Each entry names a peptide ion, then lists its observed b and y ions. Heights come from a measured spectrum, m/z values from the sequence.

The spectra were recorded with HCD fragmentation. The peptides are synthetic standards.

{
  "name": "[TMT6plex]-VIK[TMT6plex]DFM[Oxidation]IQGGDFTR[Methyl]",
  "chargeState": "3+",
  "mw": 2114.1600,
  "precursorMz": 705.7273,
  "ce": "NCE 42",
  "mz_values": [457.807, 437.251, 189.135, 329.239, 531.342, 666.321, 442.323, 604.859, 794.379, 907.463, 400.294, 290.182, 609.299, 914.608, 552.278, 839.966, 1061.676],
  "intensity_values": [100, 54, 41, 40, 31, 17, 16, 9, 9, 9, 6, 5, 4, 4, 2, 2, 2],
  "assignment": ["b4++", "y3", "y1", "b1", "b5++", "y6", "b2", "b6++", "y7", "y8", "b3++", "y2", "y5", "b4", "y4", "b11++", "b5"]
}

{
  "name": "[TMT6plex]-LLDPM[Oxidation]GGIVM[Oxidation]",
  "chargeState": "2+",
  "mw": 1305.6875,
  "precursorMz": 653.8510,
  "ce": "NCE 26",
  "mz_values": [1042.580, 929.496, 265.122, 166.053, 1141.649, 571.365, 815.453, 872.475, 456.338, 736.337, 492.249, 378.206, 668.418, 343.254, 435.227],
  "intensity_values": [100, 82, 73, 48, 47, 33, 20, 9, 4, 4, 3, 2, 2, 1, 1],
  "assignment": ["b8", "b7", "y2", "y1", "b9", "b3", "b5", "b6", "b2", "y7", "y5", "y3", "b4", "b1", "y4"]
}

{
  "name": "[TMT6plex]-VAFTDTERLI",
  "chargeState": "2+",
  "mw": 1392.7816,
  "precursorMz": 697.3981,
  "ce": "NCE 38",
  "mz_values": [631.377, 763.419, 329.239, 575.309, 1065.557, 400.276, 401.287, 547.344, 994.520, 648.392, 993.509, 864.466, 245.186, 847.452, 631.851, 746.404, 530.330, 132.102],
  "intensity_values": [100, 88, 69, 59, 51, 38, 36, 29, 21, 18, 18, 16, 13, 13, 11, 8, 6, 4],
  "assignment": ["y5", "b5", "b1", "b8++", "y9", "b2", "y3", "b3", "y8", "b4", "b7", "b6", "y2", "y7", "b9++", "y6", "y4", "y1"]
}

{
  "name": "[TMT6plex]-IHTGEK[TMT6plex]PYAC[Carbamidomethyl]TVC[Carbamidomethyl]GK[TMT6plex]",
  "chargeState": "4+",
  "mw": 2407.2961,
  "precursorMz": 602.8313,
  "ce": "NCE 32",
  "mz_values": [593.328, 562.845, 433.297, 485.950, 376.276, 728.422, 858.961, 297.168, 692.396, 462.271, 808.437, 539.294, 692.903, 375.566, 908.495, 572.976, 480.313, 793.444, 384.216, 407.917, 343.254, 346.702, 319.695, 767.425, 240.660, 291.184, 821.446, 953.475],
  "intensity_values": [100, 44, 39, 27, 24, 22, 18, 17, 16, 14, 13, 12, 10, 8, 7, 6, 5, 5, 4, 4, 3, 3, 2, 2, 1, 1, 1, 1],
  "assignment": ["y3", "b6++", "y2", "b9+++", "y1", "b9++", "b11++", "y3++", "y4", "b8+++", "b10++", "b10+++", "b8++", "b6+++", "b12++", "b11+++", "b2", "y5", "b5++", "b7+++", "b1", "y4++", "b4++", "b5", "b2++", "b3++", "y10++", "y6"]
}

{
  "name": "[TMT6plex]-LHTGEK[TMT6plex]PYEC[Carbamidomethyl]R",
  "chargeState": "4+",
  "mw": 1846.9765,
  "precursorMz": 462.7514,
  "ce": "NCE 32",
  "mz_values": [462.271, 634.319, 724.308, 175.119, 343.254, 362.658, 684.843, 375.566, 480.313, 240.660, 541.287, 335.150, 562.845, 605.808, 627.255, 384.216, 291.184, 464.192, 319.695, 558.629, 767.425],
  "intensity_values": [100, 18, 18, 11, 11, 9, 9, 8, 8, 7, 7, 6, 5, 5, 5, 4, 3, 3, 2, 2, 1],
  "assignment": ["b8+++", "y8++", "y5", "y1", "b1", "y5++", "y9++", "b6+++", "b2", "b2++", "y6++", "y2", "b6++", "y7++", "y4", "b5++", "b3++", "y3", "b4++", "b10+++", "b5"]
}